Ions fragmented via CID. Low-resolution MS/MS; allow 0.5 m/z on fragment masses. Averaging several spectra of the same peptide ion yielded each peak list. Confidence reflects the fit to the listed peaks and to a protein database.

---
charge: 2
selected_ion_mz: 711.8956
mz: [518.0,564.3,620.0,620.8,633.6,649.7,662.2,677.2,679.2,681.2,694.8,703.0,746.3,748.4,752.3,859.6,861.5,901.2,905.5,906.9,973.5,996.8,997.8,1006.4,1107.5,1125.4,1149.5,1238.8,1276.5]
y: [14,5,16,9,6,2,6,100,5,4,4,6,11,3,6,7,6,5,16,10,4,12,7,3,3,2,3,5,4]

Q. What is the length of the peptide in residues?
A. 12 residues long.

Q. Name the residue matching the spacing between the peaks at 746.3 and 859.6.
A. Difference 113.3, in line with leucine or isoleucine (L/I) (residue mass 113.1).

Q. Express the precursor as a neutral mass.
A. 1421.777 Da = 2 × (m/z − 1.00728).

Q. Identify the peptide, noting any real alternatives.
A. ALLEHLIDELEK
Estimated probability: 0.99

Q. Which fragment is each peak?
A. 677.2 is b6, 905.5 is b8, 620.0 is y10++, 518.0 is b9++ or y4, 996.8 is y8, 746.3 is y6, 997.8 is y8 isotope, 859.6 is y7, 703.0 is prec-H2O++, 564.3 is b5, 1238.8 is y10, 1276.5 is b11, 1107.5 is y9-H2O, 1125.4 is y9

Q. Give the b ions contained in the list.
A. b5, b6, b8 and b11.

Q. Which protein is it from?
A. [Ribosomal protein bS18]-alanine N-acetyltransferase (rimI, P0A944), residues 83 to 94.

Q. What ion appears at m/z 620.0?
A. It is y10++ at m/z 620.0: the last 10 residues (LEHLIDELEK), charge 2+.